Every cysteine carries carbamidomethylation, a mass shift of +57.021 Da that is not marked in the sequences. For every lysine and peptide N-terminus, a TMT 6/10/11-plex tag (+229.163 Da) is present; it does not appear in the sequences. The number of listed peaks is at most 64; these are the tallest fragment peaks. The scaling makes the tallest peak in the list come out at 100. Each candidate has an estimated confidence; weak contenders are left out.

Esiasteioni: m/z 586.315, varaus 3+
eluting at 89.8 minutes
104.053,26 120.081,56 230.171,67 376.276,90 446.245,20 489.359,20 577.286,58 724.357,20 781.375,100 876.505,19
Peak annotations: 104.053 -> immonium M; 120.081 -> immonium F; 230.171 -> tag ion; 376.276 -> y1; 446.245 -> b2; 489.359 -> y2; 577.286 -> b3; 724.357 -> b4; 781.375 -> b5
ID: SEMFGIMNEIK [0.99]
Modified residues: only the fixed ones; Elemental formula: C72[13C]8H131N15[15N]2O22S2; Calculated mass: 1755.9305 Da; Intensity explained: 96%; Backbone bonds with an ion: 6 of 10; From protein: Alanine--glyoxylate aminotransferase (agxtb, Q6PHK4); Protein positions: 81-91; Protein's organism: Danio rerio; Precursor neutral mass: 1755.923 Da; Residues the ladder does not order: S1-E2, I6-E9

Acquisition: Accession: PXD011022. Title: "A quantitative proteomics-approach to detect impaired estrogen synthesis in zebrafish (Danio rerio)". Sample species: Danio rerio. Sample details: material: liver; time: 21 days exposure. Digestion: trypsin. Source instrument: Q Exactive.